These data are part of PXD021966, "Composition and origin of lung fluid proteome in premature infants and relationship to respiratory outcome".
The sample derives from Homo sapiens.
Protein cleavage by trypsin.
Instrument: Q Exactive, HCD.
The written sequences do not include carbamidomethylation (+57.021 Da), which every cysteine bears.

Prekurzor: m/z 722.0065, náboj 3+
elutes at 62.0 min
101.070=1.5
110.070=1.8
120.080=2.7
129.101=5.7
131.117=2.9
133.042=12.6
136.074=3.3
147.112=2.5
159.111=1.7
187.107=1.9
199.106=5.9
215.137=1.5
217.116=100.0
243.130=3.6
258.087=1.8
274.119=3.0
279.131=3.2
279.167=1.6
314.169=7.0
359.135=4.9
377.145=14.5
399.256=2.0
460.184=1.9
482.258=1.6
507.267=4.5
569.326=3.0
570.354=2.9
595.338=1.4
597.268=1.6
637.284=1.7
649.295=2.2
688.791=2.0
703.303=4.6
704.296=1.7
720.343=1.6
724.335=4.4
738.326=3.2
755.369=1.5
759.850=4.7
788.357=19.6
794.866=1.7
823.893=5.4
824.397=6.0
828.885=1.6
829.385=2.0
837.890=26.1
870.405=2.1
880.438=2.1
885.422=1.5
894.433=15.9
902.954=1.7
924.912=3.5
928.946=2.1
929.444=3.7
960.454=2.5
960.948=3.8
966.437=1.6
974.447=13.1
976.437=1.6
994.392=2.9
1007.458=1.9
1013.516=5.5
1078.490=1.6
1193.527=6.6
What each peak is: y2+ at 217.12; y3+ at 377.15; b9+ at 870.41; b10+ at 1007.46; b11+ at 1078.49; b12+ at 1193.53; b12++ at 597.27; b14++ at 703.30; b15++ at 759.85; b16++ at 788.36; b17++ at 837.89; b18++ at 894.43; b19++ at 974.45; y2-H2O+ at 199.11; y3-H2O+ at 359.14; b13-NH3++ at 637.28; b17-H2O++ at 828.89; b17-NH3++ at 829.39; b18-H2O++ at 885.42; internal CP at 258.09; internal CL at 274.12; internal PDLGV at 482.26; internal PDLGVL at 595.34; immonium H at 110.07; immonium C(cam) at 133.04
Suggested sequence: KAPDAGGCLHADPDLGVLCPT, probability 99%
Elemental formula: C91H146N26O31S2; Error: -5.2 ppm; Bonds covered: 10 of 20; From protein: Fibrinogen beta chain (FGB, P02675); Position in protein: 88-108; Specificity: one end was not made by the enzyme; Residues the ladder does not order: K1-L9, P13-D14, P20-T21